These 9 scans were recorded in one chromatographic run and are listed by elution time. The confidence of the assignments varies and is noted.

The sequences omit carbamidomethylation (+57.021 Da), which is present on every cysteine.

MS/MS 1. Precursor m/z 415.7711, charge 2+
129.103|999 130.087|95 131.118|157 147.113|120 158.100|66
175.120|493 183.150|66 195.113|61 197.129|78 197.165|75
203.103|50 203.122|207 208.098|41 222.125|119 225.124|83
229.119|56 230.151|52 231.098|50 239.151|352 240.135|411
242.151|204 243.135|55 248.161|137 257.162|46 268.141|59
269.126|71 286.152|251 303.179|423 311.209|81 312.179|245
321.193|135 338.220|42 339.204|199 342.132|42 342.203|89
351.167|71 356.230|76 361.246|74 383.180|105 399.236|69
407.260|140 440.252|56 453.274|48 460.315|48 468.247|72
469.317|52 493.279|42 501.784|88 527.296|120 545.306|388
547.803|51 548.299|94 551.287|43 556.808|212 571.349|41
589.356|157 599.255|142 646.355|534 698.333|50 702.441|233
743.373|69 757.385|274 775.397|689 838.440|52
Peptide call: KLEVLTK
ID confidence: 0.90
Mods: none
Precursor error: +0.4 ppm
Intensity explained: 22%
Bonds covered: 6 of 6
Residues the ladder does not order: none
Peak identities: 129.103 y1-H2O; 702.441 y6; 589.356 y5; 407.260 parent-NH3 2+; 248.161 y2; 147.113 y1; 130.087 y1-NH3; 361.246 y3; 230.151 y2-H2O; 453.274 b4-NH3; 460.315 y4; 571.349 y5-H2O
Further peaks fit a co-eluting peptide: LQKVETEIQR, charge 3, m/z 415.24; its peaks: 175.120 y1; 242.151 b2; 303.179 y2; 469.317 b4; 545.306 y4; 646.355 y5; 775.397 y6

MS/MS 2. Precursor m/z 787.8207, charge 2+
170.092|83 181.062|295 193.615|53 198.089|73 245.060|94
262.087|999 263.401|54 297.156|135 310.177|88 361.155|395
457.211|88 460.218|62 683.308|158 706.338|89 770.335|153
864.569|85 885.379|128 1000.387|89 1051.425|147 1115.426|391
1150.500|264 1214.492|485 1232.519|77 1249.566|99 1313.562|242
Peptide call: NM[Oxidation]VVDDDSPEM[Oxidation]YK
ID confidence: 0.99
Mods: oxidation on M2 and oxidation on M11
Precursor error: -0.5 ppm
Intensity explained: 87%
Bonds covered: 9 of 12
Residues the ladder does not order: N1-M2, P9-E10, Y12-K13
Peak identities: 262.087 b2; 1214.492 y10; 361.155 b3; 1115.426 y9; 1150.500 y10-CH4SO; 1313.562 y11; 683.308 y5; 770.335 y6; 1051.425 y9-CH4SO; 297.156 b3-CH4SO; 885.379 y7; 1249.566 y11-CH4SO; 245.060 b2-NH3; 1000.387 y8; 706.338 y6-CH4SO; 457.211 y3; 310.177 y2; 198.089 b2-CH4SO; 460.218 b4

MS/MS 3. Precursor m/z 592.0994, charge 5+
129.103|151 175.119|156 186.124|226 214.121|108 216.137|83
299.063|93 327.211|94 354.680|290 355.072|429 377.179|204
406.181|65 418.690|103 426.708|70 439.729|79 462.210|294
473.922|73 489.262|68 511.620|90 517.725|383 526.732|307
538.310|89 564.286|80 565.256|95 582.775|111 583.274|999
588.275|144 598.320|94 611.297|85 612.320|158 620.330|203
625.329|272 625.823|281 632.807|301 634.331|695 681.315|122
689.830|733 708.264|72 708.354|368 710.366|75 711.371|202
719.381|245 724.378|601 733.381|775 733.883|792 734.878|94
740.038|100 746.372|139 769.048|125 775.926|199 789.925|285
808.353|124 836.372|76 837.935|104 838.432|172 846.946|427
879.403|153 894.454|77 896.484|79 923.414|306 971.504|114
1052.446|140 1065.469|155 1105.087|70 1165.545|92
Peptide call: GRLPNNSSRPSTPTINVLESKDTDSDR
ID confidence: 0.99
Mods: none
Precursor error: -1.3 ppm
Intensity explained: 70%
Bonds covered: 14 of 26
Residues the ladder does not order: G1-L3, P4-N5, S8-T12, P13-T14, K21-D24, S25-D26
Peak identities: 583.274 y10 2+; 733.883 b14 2+ 13C; 733.381 b14 2+; 689.830 y12 2+; 634.331 b12 2+; 724.378 b14-H2O 2+; 846.946 b16 2+; 517.725 y9-H2O 2+; 526.732 y9 2+; 923.414 y8; 632.807 y11 2+; 462.210 y8 2+; 789.925 b15 2+; 625.823 b12-NH3 2+; 625.329 b12-H2O 2+; 186.124 int. NV-CO; 377.179 y3; 838.432 b16-NH3 2+; 175.119 y1; 1052.446 y9; 746.372 y13 2+; 769.048 y21 3+; 681.315 y12-NH3 2+; 214.121 int. NV; 837.935 b16-H2O 2+; 418.690 y7 2+; 740.038 y20 3+; 327.211 b3; 1165.545 y10; 538.310 b5; 216.137 int. SK; 896.484 b17 2+; 836.372 y7; 489.262 b14 3+

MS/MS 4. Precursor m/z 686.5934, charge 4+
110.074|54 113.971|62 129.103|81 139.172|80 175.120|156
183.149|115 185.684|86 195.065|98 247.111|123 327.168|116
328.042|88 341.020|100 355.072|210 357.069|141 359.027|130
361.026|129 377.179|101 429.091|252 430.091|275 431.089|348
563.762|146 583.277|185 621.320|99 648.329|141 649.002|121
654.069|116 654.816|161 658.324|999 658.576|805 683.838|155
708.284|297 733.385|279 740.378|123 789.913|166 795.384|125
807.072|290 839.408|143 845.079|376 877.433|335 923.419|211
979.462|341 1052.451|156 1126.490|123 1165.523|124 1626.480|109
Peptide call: LPNNSSRPSTPTINVLESKDTDSDR
ID confidence: 0.90
Mods: none
Precursor error: +0.9 ppm
Intensity explained: 54%
Bonds covered: 10 of 24
Residues the ladder does not order: N4-N14, S18-K19, D20-D22, S23-D24
Peak identities: 658.324 y24 4+; 658.576 y24 4+ 13C; 845.079 y23 3+; 979.462 y18-NH3 2+; 877.433 y24 3+; 708.284 y6; 807.072 y22 3+; 923.419 y8; 583.277 y10 2+; 789.913 b15 2+; 175.120 y1; 1052.451 y9; 1165.523 y10; 740.378 b14 2+; 183.149 a2; 377.179 y3

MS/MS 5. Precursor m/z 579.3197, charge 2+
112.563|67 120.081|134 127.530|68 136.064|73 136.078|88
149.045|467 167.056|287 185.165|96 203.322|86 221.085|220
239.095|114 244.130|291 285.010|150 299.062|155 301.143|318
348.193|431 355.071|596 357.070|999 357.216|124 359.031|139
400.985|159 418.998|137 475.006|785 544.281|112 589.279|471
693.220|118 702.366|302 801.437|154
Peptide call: SGVIVLPCGAGK
ID confidence: 0.90
Mods: only the fixed ones
Precursor error: -2.2 ppm
Intensity explained: 19%
Bonds covered: 4 of 11
Residues the ladder does not order: S1-V3, P7-K12
Peak identities: 589.279 y6; 702.366 y7; 244.130 b3; 801.437 y8; 357.216 b4

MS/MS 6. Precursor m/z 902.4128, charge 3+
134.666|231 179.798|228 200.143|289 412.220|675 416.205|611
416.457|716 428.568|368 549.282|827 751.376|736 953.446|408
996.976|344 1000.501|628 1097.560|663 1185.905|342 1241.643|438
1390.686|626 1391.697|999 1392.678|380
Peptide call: ASPAAEDASPSGYPYSGPPPPAYHYR
ID confidence: 0.60
Peak identities: 549.282 y9 2+; 751.376 y13 2+; 1097.560 y9; 1000.501 y8; 953.446 y17 2+; 996.976 y18 2+

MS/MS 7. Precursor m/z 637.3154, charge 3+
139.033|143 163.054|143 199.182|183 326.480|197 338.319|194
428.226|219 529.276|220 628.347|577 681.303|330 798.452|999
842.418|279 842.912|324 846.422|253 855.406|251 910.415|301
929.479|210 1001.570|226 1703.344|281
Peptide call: RVGDTVLGMATQCVQM[Oxidation]K
ID confidence: 0.90
Mods: oxidation on M16
Precursor error: +1.3 ppm
Intensity explained: 58%
Bonds covered: 7 of 16
Residues the ladder does not order: R1-D4, L7-G8, T11-Q12, C13-K17
Peak identities: 798.452 b8; 628.347 b6; 681.303 y5; 910.415 y7; 846.422 y7-CH4SO; 529.276 b5; 428.226 b4; 929.479 b9

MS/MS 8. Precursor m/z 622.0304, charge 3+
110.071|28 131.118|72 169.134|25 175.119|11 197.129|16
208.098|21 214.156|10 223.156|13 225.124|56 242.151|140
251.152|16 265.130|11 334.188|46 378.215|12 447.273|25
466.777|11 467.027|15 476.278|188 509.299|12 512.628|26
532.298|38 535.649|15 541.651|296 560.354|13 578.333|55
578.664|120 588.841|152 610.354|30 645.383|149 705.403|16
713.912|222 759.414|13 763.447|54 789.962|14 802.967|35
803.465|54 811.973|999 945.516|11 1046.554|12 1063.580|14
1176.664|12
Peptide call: IQPVHILTSVSSLRGTR
ID confidence: 0.90
Mods: none
Precursor error: +0.2 ppm
Intensity explained: 81%
Bonds covered: 7 of 16
Residues the ladder does not order: I1-Q2, T8-T16
Peak identities: 811.973 y15 2+; 541.651 y15 3+; 713.912 y13 2+; 588.841 y11 2+; 645.383 y12 2+; 242.151 b2; 225.124 b2-NH3; 803.465 y15-NH3 2+; 763.447 y14 2+; 334.188 int. PVH; 532.298 y10 2+; 802.967 y15-H2O 2+; 110.071 immonium H; 447.273 int. PVHI; 169.134 int. PV-CO; 251.152 int. HI; 197.129 int. PV; 705.403 y13-NH3 2+; 1063.580 y10; 223.156 int. HI-CO; 759.414 y7-NH3; 560.354 int. PVHIL; 1046.554 y10-NH3; 1176.664 y11; 509.299 y14 3+; 945.516 y9-NH3; 175.119 y1; 214.156 a2

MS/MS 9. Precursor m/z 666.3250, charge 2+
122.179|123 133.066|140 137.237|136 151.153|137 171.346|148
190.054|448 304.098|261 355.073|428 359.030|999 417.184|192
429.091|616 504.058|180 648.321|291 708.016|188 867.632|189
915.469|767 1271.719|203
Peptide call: [Acetyl]-M[Oxidation]NIDVEFHIR
ID confidence: 0.90
Mods: acetylation on the N-terminus and oxidation on M1
Precursor error: +1.1 ppm
Intensity explained: 31%
Bonds covered: 3 of 9
Residues the ladder does not order: D4-R10
Peak identities: 915.469 y7; 190.054 b1; 304.098 b2; 417.184 b3

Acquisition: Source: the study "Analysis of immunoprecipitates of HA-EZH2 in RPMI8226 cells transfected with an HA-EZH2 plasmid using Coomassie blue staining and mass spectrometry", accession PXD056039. The analysed material came from Homo sapiens. Anti-HA immunoprecipitation from HA-EZH2-transfected RPMI8226 cells; SDS-PAGE, Coomassie-stained bands excised, reduced/alkylated, trypsin digested; nano-LC-MS/MS on LTQ Orbitrap with 1100 HPLC. Recorded for this sample: strain: RPMI8226; material: myeloma cell line immunoprecipitate; genotype: transfected with HA-EZH2 plasmid; treatment: anti-HA immunoprecipitation (bait HA-EZH2); extract: anti-HA immunoprecipitate, SDS-PAGE gel band, trypsin digest. The proteins were cleaved with trypsin. Acquisition details: instrument LTQ Orbitrap, fragmentation HCD.